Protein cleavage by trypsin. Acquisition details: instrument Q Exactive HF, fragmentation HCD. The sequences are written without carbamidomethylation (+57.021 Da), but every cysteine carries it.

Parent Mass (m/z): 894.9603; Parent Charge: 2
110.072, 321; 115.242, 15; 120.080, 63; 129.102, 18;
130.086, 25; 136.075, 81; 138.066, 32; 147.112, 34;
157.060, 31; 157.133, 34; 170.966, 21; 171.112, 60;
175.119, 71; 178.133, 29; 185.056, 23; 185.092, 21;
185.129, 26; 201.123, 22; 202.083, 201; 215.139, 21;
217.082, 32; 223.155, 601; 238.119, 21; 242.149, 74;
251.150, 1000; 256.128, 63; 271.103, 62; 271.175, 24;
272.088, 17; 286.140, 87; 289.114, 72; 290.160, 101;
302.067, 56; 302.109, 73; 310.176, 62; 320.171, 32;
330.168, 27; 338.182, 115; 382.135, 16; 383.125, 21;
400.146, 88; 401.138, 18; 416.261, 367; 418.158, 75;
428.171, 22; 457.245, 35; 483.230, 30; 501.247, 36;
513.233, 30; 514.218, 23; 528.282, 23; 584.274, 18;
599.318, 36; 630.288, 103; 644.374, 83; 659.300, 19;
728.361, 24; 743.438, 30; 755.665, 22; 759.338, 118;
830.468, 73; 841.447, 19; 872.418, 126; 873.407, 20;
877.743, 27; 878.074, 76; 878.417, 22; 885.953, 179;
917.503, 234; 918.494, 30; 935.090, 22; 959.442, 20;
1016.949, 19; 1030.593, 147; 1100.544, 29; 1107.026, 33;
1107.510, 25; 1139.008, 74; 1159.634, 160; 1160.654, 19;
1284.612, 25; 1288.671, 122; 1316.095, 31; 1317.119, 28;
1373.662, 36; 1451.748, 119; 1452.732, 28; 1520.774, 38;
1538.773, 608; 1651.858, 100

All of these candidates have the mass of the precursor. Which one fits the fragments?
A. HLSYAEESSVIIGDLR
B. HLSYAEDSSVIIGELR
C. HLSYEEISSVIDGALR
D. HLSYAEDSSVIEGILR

HLSYEEISSVIDGALR, option C.

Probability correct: 99%
Annotation: 110.072 is immonium H | 136.075 is immonium Y | 157.133 is int AL-28 | 175.119 is y1 | 185.129 is int AL | 201.123 is int LS | 223.155 is a2 | 242.149 is int GAL | 251.150 is b2 | 271.175 is y2-17 | 286.140 is int IDG | 320.171 is b3-18 | 330.168 is int EIS | 338.182 is b3 | 416.261 is y4 | 483.230 is b4-18 | 501.247 is b4 | 630.288 is b5 | 644.374 is y6 | 743.438 is y7 | 759.338 is b6 | 830.468 is y8 | 872.418 is b7 | 885.953 is p-18^2 | 917.503 is y9 | 959.442 is b8 | 1030.593 is y10 | 1159.634 is y11 | 1288.671 is y12 | 1373.662 is b12 | 1451.748 is y13 | 1520.774 is y14-18 | 1538.773 is y14 | 1651.858 is y15